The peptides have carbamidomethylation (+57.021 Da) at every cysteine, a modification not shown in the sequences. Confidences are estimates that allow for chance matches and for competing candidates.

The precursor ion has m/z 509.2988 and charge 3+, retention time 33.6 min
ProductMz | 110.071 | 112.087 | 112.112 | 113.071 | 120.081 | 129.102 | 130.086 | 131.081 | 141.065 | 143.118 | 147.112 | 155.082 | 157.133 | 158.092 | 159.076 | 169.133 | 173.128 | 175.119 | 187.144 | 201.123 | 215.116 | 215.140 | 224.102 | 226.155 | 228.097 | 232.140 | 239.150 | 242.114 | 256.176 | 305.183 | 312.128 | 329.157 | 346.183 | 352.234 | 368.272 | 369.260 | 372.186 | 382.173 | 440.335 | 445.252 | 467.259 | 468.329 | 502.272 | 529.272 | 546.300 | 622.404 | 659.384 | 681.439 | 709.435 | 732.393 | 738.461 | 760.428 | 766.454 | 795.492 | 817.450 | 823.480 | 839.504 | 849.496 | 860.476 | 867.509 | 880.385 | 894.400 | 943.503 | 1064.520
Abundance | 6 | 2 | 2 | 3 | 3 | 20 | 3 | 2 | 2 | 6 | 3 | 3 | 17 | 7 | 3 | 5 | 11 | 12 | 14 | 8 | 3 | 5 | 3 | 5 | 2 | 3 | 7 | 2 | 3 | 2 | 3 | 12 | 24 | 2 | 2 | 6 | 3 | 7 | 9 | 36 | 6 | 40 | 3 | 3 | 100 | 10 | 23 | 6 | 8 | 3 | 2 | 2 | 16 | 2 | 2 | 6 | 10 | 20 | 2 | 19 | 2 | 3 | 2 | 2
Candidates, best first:
1. VRIVPGSGTITVNGR - 0.70
2. VRLVPGSGTITVNGR - 0.30
Measured neutral mass: 1524.875 Da
Matched peaks (best match): R-NH3 immonium 112.087, b2-NH3²⁺ 120.081, int(GT-CO) 131.081, int(GT-H2O) 141.065, int(PG) 155.082, y1-NH3 158.092, int(GT) 159.076, int(TV-CO) 173.128, y1 175.119, int(TI-CO) 187.144, int(TV) 201.123, y2-NH3 215.116, int(TI) 215.140, int(PGS-H2O) 224.102, b4-NH3²⁺ 226.155, y2 232.140, b2-NH3 239.150, int(PGS) 242.114, b2 256.176, y3-NH3 329.157, y3 346.183, b3-NH3 352.234, b3 369.260, int(TVNG) 372.186, a4 440.335, y4 445.252, b4 468.329, y5-NH3 529.272, y5 546.300, b6 622.404, y6 659.384, a7 681.439, b7 709.435, a8 738.461, y7 760.428, b8 766.454, y8 817.450, a9 839.504, b9-H2O 849.496, b9 867.509, y10-H2O 943.503

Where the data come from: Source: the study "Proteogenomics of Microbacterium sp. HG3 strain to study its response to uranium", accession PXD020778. The biological material was derived from Microbacterium sp. Sample conditions: strain: HG3. Protease for the digest: trypsin. Mass spectrometer: Q Exactive HF.